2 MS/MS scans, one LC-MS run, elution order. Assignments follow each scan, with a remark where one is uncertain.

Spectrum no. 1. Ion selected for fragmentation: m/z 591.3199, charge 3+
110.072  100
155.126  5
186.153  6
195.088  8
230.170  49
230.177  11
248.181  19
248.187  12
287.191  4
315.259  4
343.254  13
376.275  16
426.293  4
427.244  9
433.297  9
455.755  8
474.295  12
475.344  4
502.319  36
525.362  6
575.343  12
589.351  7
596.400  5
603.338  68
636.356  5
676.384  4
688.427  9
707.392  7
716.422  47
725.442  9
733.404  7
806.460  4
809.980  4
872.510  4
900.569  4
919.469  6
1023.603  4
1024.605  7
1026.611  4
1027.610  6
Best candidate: [TMT6plex]-LMELHGEGSSS[Dehydrated]GK[TMT6plex]
Chance of being right: 85%
Close rivals: anything else (15%)
Ions assigned: immonium H = 110.072, int. HG = 195.088, whole tag = 230.170, a1 = 315.259, b1 = 343.254, y1 = 376.275, b5^2 = 427.244, y2 = 433.297, b6^2 = 455.755, b2 = 474.295, y3 = 502.319, a3 = 575.343, y4 = 589.351, b3 = 603.338, y5 = 676.384, a4 = 688.427, b4 = 716.422, y6 = 733.404, y8 = 919.469

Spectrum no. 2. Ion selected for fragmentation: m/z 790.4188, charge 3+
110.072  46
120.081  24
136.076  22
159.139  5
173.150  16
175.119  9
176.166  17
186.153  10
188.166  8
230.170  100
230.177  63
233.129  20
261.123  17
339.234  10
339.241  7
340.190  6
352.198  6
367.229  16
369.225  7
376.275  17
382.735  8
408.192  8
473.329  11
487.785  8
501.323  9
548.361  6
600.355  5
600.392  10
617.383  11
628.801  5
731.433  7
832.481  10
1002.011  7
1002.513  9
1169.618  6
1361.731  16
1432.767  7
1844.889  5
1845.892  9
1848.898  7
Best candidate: [TMT6plex]-HPYFYAPELLYYANK[TMT6plex] and a sodium ion in place of a proton (+21.982 Da), position not fixed by the fragments
Chance of being right: 40%
Close rivals: anything else (60%)
Ions assigned: immonium H = 110.072, immonium F = 120.081, immonium Y = 136.076, whole tag = 230.170, a1 = 339.234, b1 = 367.229, y1 = 376.275, int. PYF = 408.192, b8^2 = 628.801, y14^2 = 1002.011, y14^2 iso1 = 1002.513, y9 = 1361.731, y10 = 1432.767

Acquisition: This one is from Homo sapiens. The sample: run type: fraction series; material: cells; fraction: 7. Protease: trypsin. MS instrument: Q Exactive HF | fragmentation: HCD.